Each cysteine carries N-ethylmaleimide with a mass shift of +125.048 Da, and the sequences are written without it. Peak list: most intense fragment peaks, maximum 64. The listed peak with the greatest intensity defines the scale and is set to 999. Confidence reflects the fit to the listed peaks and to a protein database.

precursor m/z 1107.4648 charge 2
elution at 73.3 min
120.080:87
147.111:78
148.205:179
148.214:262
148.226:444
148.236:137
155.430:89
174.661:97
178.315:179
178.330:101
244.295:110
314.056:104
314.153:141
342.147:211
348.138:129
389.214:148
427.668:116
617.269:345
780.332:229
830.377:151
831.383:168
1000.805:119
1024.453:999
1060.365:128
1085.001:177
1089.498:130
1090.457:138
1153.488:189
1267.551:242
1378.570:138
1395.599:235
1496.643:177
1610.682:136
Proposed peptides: {"LCFDNTQNEPFYCQNK": "high"}
PTMs: only the fixed ones
Calculated mass: 2212.9194 Da
Share of listed intensity explained: 53%
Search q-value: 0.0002
Stretches of unproven order: L1-C2, F3-D4, P10-F11, Q14-N15
Fragment matches: 120.080 is imm F, 147.111 is y_1, 314.153 is a_2, 342.147 is b_2, 389.214 is y_3, 617.269 is y_4, 780.332 is y_5, 1024.453 is y_7, 1153.488 is y_8, 1267.551 is y_9, 1378.570 is y_10-NH3, 1395.599 is y_10, 1496.643 is y_11, 1610.682 is y_12

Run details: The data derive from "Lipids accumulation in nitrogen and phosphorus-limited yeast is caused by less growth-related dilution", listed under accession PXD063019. The study covers Yarrowia lipolytica and Rhodotorula toruloides. Experimental condition: strain: IFO0880; material: cells; method: label-free data-dependent acquisition, Orbitrap Fusion Lumos. Protein cleavage by trypsin. Ion dissociation was performed by HCD.